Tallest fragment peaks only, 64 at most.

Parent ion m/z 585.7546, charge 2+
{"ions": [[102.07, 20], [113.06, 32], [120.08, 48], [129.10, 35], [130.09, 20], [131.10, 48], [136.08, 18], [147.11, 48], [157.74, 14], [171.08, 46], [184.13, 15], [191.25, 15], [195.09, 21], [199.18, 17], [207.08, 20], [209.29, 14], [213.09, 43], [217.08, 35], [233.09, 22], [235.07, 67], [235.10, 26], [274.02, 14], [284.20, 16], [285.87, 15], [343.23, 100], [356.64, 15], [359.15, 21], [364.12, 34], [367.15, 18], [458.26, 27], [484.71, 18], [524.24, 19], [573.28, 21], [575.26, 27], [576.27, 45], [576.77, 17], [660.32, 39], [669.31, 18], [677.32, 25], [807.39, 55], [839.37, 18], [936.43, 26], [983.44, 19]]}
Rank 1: M[Oxidation]SEFSDDPVK (confidence 0.99)
PTMs: oxidation on M1
Calculated mass: 1169.4911 Da
Matched intensity: 50%
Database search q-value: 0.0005
Source protein: UTP--glucose-1-phosphate uridylyltransferase (LOC112290168, A0A2K1L6A2)
Protein positions: 72-81
Precursor neutral mass: 1169.495 Da
Order not fixed by the main ion series: M1-S2, P8-V9
Ion assignments: 120.08 = F immonium; 129.10 = y1-H2O; 130.09 = y1-NH3; 147.11 = y1; 171.08 = b2-CH4SO; 207.08 = a2; 217.08 = internal SE; 235.07 = b2; 343.23 = y3; 364.12 = b3; 458.26 = y4; 573.28 = y5; 660.32 = y6; 807.39 = y7; 936.43 = y8

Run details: The sample was sourced from Physcomitrium patens. Sample details: material: protonema; treatment: high light; time: 1 h; mixed genotypes: wild type background (plastid roGFP2 sensor line) and gr1 knockout. The enzyme used for digestion was trypsin. Acquisition details: instrument Q Exactive, fragmentation HCD.